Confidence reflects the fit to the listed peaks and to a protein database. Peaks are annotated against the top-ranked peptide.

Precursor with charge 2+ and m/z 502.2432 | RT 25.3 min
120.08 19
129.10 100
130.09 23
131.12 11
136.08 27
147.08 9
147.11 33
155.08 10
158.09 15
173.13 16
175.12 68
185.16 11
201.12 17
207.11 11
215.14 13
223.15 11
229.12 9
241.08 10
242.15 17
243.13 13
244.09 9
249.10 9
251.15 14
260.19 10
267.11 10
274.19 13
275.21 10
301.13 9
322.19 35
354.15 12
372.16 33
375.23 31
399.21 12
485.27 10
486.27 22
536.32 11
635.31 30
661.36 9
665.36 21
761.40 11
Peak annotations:
120.08 → Imm-F
158.09 → y1-NH3
175.12 → y1
241.08 → b2
322.19 → y2
635.31 → y5
Peptide matches: {"[Gln->pyro-Glu]-QEKPTDFR": 0.98}
Formula: C44H66N12O15
Matched intensity: 23%
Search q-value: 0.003
Taxon: Mus musculus
Neutral mass: 1002.472 Da
Order taken from the database: Q1-E2, P4-D6

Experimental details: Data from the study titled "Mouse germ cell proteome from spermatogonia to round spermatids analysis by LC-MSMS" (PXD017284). The sample under study is from Mus musculus. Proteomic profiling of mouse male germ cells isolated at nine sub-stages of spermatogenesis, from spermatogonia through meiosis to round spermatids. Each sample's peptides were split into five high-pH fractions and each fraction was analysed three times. Recorded for this sample: material: male germ cells; fraction: fraction 1. Enzyme used for proteolysis: trypsin. Precursors were fragmented using HCD; instrument: Q Exactive HF.